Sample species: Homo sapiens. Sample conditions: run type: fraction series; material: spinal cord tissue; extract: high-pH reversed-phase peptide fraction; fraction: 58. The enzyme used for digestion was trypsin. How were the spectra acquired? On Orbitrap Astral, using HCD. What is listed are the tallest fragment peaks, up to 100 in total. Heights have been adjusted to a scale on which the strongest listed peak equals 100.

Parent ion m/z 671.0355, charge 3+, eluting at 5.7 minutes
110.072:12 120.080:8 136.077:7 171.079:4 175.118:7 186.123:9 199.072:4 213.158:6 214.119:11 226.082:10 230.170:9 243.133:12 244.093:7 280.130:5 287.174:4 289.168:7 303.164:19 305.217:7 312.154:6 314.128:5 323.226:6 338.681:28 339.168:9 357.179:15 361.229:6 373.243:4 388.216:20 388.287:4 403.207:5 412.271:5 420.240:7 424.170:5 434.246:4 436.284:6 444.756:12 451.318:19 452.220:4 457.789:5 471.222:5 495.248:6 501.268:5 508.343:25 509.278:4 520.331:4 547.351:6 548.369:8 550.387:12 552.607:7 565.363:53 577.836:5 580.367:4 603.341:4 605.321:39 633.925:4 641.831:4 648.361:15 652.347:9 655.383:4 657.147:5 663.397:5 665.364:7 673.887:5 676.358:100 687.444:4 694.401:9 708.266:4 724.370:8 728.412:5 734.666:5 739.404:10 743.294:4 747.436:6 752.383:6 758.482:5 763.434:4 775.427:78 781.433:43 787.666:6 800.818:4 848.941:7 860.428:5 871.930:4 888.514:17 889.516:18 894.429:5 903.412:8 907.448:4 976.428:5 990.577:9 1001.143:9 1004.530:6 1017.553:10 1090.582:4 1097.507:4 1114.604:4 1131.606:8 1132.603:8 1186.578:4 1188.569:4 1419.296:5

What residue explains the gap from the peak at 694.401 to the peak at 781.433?
Taking the difference yields 87.032, in agreement with serine (S), residue mass 87.032.

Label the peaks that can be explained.
ion	m/z
internal NV-CO	186.123
internal VL	213.158
internal NV	214.119
internal EN-H2O	226.082
internal LE	243.133
internal EN	244.093
whole tag	305.217
internal LEN-H2O	339.168
internal LEN	357.179
b(1)	420.240
y(1)	451.318
y(2)	508.343
y(3)-H2O	547.351
y(3)	565.363
b(3)	605.321
a(4)	648.361
precursor-NH3+++	665.364
b(4)	676.358
y(4)	694.401
a(5)	747.436
y(5)-H2O	763.434
b(5)	775.427
y(5)	781.433
b(6)	888.514
b(6) isotope	889.516
b(7)	1017.553
b(8)	1131.606
b(8) isotope	1132.603

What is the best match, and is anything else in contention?
(tmtpro)-DGQAVLENVSEGGK(tmtpro)
Match probability: 99%
Competing matches: nothing close

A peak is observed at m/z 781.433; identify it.
Peak m/z 781.433 -> y(5): the last 5 residues (SEGGK), charge 1+.